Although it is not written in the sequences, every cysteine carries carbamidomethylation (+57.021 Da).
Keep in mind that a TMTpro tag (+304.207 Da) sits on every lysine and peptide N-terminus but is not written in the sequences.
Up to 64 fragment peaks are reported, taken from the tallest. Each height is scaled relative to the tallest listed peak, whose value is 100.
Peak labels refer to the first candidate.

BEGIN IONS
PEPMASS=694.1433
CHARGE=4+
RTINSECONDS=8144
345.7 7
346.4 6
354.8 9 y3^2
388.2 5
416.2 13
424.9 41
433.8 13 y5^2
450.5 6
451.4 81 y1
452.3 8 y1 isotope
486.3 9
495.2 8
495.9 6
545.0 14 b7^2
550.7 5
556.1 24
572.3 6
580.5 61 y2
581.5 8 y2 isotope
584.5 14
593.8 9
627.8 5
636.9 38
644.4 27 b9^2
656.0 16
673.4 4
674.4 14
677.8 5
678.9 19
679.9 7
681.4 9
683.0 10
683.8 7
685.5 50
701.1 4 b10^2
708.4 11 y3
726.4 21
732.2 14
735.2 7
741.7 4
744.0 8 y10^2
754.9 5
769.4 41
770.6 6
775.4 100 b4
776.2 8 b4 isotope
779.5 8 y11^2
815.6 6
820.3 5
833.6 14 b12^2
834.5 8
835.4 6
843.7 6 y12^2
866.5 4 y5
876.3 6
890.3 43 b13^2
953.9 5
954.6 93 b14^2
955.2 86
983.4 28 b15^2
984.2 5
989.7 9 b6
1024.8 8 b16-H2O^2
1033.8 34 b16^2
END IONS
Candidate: QNLDTIVQAIQHIEGTQEK
Reliability: confident
Alternative assignments: -
Modifications: only the fixed ones
Monoisotopic mass: 2772.5267 Da
Precursor mass error: +6.3 ppm
Share of listed intensity explained: 52%
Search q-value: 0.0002
Source protein: Transcription factor AP-4 (TFAP4, Q01664)
Position in protein: 267-285
Species: Homo sapiens
Observed mass: 2772.544 Da
Order taken from the database: Q1-D4, T5-I6, Q11-H12

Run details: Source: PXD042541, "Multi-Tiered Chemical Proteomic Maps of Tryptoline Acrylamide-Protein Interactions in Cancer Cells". Source species: Homo sapiens. The sample: strain: Ramos; material: cells. Proteins were proteolysed with trypsin. How were the ions fragmented? By CID. Low-resolution MS/MS; allow 0.5 m/z on fragment masses.